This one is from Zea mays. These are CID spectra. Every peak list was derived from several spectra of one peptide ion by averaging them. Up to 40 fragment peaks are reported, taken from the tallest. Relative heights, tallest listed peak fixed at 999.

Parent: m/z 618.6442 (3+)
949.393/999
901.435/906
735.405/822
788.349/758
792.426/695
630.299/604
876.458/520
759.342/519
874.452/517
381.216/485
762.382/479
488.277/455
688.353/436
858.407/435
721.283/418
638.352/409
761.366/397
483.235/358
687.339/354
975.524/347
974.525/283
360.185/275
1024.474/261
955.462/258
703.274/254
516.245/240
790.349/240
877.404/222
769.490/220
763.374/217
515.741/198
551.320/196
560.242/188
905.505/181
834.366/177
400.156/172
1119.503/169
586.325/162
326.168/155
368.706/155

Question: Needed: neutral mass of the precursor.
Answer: The value is 1852.911 Da, the product of (m/z − 1.00728) and 3.

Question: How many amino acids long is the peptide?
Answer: It has 17 residues.

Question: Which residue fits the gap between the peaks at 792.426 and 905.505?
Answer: A residue mass of 113.084, that of leucine or isoleucine (L/I), matches the observed gap of 113.079.

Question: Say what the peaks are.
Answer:
381.216 y3 +PHK
551.320 y5 +GI
638.352 y6 +S
735.405 y7 +P
792.426 y8 +G
905.505 y9 +I
400.156 b3 +DHF
721.283 b6 +GYT
834.366 b7 +L
949.393 b8 +D
1119.503 b10 +IG
703.274 b6-H2O

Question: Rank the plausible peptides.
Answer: DHFGYTLDIGPSGIPHK (99%)

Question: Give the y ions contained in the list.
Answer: y3, y5, y6, y7, y8 and y9.

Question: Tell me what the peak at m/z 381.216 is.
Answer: The ion y3 gives the peak at m/z 381.216; it corresponds to the last 3 residues (PHK), charge 1+.

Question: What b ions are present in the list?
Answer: b3, b6, b7, b8 and b10.